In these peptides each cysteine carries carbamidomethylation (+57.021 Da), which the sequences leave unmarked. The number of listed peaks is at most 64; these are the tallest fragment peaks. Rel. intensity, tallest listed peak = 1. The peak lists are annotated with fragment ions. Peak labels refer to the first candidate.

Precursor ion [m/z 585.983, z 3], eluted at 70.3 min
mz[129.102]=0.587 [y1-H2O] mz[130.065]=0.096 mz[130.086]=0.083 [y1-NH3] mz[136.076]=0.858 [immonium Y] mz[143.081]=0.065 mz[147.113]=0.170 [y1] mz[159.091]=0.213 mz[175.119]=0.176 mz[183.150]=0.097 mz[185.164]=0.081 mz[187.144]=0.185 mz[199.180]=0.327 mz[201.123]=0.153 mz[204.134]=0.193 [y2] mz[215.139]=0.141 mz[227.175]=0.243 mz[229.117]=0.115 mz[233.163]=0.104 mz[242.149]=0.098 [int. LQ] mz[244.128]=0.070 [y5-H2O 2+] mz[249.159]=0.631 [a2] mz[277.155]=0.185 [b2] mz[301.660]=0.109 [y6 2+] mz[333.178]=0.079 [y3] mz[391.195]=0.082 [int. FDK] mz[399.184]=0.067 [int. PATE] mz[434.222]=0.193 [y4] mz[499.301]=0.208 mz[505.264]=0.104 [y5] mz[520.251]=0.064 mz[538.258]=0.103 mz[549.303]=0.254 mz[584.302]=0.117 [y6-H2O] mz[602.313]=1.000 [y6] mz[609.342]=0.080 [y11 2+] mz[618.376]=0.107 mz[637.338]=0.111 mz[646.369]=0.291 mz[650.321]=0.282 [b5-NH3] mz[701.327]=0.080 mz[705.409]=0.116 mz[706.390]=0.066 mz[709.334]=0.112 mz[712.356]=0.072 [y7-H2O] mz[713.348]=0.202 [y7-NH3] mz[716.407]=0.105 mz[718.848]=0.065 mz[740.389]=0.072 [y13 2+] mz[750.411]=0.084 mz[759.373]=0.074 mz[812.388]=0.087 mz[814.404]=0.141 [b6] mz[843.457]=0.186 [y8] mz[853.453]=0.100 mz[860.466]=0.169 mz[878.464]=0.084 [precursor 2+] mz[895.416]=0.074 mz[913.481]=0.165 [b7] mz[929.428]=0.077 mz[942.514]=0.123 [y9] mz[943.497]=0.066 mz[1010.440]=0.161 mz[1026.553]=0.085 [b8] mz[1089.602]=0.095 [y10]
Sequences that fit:
1. LYFDKFVLQPATEGK	firm
Mods: none
Calculated monoisotopic mass: 1754.9243 Da
Intensity explained: 58%
Cleavages seen: 12 of 14
From protein: AAA+ ATPase domain-containing protein (100121271, A0A7M7G5H3)
Taxon: Nasonia vitripennis
Precursor neutral mass: 1754.927 Da
Stretches of unproven order: L1-Y2, F3-D4
Likely co-fragmented peptide: RTIQFVDWCPTGFK (3+, m/z 585.63): b4 499.30, y5 549.30, b5 646.37, y6 709.33, b7 860.47, y7 895.42, y8 1010.44

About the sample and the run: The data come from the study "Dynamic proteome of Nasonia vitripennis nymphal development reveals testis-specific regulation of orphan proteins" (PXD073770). In terms of species, the sample is from Nasonia vitripennis. Proteolysis was carried out with trypsin. Instrument: Q Exactive HF.